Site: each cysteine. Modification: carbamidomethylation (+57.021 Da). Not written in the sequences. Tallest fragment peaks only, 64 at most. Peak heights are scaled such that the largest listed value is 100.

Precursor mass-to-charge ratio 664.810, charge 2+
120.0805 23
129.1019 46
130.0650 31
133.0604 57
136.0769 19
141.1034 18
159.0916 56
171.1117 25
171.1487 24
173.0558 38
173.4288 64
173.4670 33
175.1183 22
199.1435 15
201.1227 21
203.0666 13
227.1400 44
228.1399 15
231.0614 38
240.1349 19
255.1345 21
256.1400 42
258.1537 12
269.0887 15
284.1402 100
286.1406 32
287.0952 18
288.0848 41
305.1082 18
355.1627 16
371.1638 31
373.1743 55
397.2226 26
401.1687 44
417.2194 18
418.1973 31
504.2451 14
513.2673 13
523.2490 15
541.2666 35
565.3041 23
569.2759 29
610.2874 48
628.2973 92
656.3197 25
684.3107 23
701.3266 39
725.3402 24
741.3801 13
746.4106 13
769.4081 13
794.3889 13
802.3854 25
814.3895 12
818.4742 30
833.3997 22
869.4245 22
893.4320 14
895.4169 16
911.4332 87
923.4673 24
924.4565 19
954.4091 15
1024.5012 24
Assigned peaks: 133.0604 = y1+ +N, 305.1082 = y3+ +GD, 418.1973 = y4+ +L, 701.3266 = y6+ +PW, 373.1743 = b3+ +KED, 541.2666 = b5+ +PA, 628.2973 = b6+ +S, 725.3402 = b7+ +P, 911.4332 = b8+ +W, 1024.5012 = b9+ +L, 231.0614 = y2-NH3+, 287.0952 = y3-H2O+, 288.0848 = y3-NH3+, 401.1687 = y4-NH3+, 684.3107 = y6-NH3+, 240.1349 = b2-H2O+, 355.1627 = b3-H2O+, 523.2490 = b5-H2O+, 610.2874 = b6-H2O+, 893.4320 = b8-H2O+, 504.2451 = b9-NH3++, 513.2673 = a5+, 171.1117 = LG internal, 173.0558 = GD internal, 284.1402 = PW internal, 286.1406 = LGD internal, 397.2226 = PWL internal, 569.2759 = PWLGD internal, 159.0916 = imm W
Sequence: KEDPASPWLGDN (confidence 0.99)
PTMs: none; Molecular formula: C58H85N15O21; Theoretical neutral mass: 1327.6044 Da; Cleavages seen: 7 of 11; From protein: Major outer membrane protein (HMPREF0397_1003, D5RCR8); Observed mass: 1327.605 Da

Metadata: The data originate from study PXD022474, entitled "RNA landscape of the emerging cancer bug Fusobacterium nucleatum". The biological material was derived from Fusobacterium nucleatum subsp. nucleatum ATCC 23726. The sample: strain: ATCC 23726. The protein sample was treated with trypsin for digestion. Which instrument and fragmentation? Orbitrap Fusion and HCD.